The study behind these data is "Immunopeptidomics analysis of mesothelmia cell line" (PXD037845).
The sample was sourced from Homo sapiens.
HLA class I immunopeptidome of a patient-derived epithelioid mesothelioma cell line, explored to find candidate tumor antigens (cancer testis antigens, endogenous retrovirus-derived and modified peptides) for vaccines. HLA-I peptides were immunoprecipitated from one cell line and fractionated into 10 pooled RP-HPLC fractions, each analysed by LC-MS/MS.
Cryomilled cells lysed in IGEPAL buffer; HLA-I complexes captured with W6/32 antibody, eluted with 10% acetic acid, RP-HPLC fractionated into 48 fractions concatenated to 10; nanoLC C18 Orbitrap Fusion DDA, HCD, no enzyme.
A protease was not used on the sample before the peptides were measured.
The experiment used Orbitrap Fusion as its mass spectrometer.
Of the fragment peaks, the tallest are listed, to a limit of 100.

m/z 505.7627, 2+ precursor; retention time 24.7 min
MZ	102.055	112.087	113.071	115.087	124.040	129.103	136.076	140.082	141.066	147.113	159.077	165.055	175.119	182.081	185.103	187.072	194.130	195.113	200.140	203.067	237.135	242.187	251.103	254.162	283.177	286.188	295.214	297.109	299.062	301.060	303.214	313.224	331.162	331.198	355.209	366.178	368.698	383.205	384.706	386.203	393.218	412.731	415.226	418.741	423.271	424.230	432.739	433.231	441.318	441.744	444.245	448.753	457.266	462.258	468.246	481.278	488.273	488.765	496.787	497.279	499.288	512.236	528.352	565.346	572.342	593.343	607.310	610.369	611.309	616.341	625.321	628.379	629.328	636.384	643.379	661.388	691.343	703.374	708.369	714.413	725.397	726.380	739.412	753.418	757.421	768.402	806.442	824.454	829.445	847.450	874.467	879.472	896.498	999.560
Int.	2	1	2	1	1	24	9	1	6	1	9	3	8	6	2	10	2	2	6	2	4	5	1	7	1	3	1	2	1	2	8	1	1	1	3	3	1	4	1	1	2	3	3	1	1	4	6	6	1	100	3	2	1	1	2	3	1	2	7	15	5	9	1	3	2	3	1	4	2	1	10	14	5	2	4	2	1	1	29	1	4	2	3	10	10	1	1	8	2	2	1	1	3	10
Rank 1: GEAKIKSDY
Assignment confidence: 99%
Modified residues: none | Chemical formula: C44H71N11O16 | Theoretical neutral mass: 1009.5080 Da | Mass error: +2.8 ppm | Intensity explained: 22% | Cleavages seen: 6 of 8 | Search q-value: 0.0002 | Taxon: Homo sapiens
Assigned peaks:
102.055 imm. E
136.076 imm. Y
159.077 a2+
182.081 y1+
187.072 b2+
297.109 y2+
313.224 int(AKI)
331.162 int(KSD)
368.698 y6-NH3++
386.203 b4+
412.731 y7++
415.226 b8++
441.318 int(AKIK)
444.245 int(IKSD)
468.246 y8-H2O++
481.278 b5-H2O+
499.288 b5+
512.236 y4+
607.310 y5-H2O+
625.321 y5+
714.413 b7+
753.418 y6+
806.442 y7-H2O+
824.454 y7+
829.445 b8+